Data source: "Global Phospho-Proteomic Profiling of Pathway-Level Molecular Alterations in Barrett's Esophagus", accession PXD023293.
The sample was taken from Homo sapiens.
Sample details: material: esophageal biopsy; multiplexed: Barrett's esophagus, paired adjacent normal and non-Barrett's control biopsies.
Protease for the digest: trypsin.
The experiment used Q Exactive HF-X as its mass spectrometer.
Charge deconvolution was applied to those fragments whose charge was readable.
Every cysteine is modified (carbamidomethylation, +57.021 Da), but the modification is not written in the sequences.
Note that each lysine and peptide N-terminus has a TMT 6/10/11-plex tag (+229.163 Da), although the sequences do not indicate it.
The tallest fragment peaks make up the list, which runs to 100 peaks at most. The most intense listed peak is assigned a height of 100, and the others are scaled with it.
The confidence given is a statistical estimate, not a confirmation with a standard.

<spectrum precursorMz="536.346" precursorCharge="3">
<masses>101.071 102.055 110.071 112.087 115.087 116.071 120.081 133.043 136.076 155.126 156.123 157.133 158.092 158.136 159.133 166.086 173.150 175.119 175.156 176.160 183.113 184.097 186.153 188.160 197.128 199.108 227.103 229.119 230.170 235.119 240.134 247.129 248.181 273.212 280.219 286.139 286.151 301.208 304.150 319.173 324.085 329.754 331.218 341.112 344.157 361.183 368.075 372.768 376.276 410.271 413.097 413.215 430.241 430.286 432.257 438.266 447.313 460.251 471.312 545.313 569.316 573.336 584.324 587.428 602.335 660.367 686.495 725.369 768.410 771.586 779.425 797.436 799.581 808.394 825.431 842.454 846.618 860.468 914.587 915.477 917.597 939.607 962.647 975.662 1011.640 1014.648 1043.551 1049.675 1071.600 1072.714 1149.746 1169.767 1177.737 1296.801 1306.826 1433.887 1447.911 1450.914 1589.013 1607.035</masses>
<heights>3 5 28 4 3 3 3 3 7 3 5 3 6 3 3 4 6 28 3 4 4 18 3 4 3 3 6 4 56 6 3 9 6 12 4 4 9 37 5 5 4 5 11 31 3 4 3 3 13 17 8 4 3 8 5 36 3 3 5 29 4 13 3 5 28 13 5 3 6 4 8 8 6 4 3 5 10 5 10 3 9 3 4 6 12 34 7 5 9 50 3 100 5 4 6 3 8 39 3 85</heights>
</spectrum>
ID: AHPPELKK 0.99
Mods: only the fixed ones; Theoretical neutral mass: 1606.0175 Da; Bonds covered: 6 of 7; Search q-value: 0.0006; Neutral mass: 1606.016 Da; Order not fixed by the main ion series: L6-K7
Peak labels: y(1) at 376.276, y(3) at 846.618, y(4) at 975.662, y(5) at 1072.714, y(6) at 1169.767, y(7) at 1306.826, b(1) at 301.208, b(2) at 438.266, a(1) at 273.212, a(2) at 410.271, precursor at 1607.035, imm(E) at 102.055, imm(H) at 110.071, cleaved tag at 230.170